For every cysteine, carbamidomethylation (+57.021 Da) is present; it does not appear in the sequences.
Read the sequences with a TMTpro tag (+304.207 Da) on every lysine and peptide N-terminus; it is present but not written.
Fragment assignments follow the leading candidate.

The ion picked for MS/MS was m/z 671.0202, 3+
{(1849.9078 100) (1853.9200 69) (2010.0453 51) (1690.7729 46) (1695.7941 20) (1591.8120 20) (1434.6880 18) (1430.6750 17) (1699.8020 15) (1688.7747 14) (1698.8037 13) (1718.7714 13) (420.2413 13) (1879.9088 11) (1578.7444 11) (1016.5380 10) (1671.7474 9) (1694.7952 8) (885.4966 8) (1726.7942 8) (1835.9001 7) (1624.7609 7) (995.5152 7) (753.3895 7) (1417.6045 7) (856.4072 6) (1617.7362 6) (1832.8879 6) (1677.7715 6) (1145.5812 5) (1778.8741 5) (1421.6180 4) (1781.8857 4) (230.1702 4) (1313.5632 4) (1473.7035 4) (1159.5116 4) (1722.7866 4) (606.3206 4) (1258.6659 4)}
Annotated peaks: no assignments
Peptide call: no peptide assigned

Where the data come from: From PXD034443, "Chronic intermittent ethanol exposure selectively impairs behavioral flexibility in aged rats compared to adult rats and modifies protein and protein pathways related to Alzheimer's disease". The analysed material came from Rattus norvegicus. The sample: material: hippocampus; time: aged (70 weeks old at start); tmt mix: ethanol gavage and water gavage rats; fraction: 4. The sample was digested using trypsin. Spectra from Q Exactive HF.